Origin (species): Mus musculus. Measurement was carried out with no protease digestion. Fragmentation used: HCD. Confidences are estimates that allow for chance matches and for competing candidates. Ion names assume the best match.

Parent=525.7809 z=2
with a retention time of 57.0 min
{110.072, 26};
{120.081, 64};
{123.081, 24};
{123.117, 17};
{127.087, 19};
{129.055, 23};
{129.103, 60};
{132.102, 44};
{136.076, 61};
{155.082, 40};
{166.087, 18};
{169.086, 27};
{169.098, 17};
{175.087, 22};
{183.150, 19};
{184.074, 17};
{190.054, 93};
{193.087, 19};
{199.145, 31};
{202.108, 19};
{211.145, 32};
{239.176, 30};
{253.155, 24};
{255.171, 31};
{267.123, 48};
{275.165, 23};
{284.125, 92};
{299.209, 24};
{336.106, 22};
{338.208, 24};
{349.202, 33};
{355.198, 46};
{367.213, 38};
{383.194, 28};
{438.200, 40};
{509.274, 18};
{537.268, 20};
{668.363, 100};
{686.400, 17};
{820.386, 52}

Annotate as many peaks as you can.
m/z 132.102: y1 +L
m/z 668.363: y6
m/z 155.082: b2 +GP
m/z 284.125: b3 +E
m/z 383.194: b4 +V
m/z 820.386: b8
m/z 127.087: a2
m/z 355.198: a4
m/z 438.200: int PPEN
m/z 537.268: int PPENV

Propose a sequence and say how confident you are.
GPEVPPENVL, 0.99

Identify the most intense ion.
You are looking at y6 at m/z 668.363, which corresponds to the last 6 residues (PPENVL), charge 1+.

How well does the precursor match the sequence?
Error in ppm: +7.5 (calculated m/z 525.7769).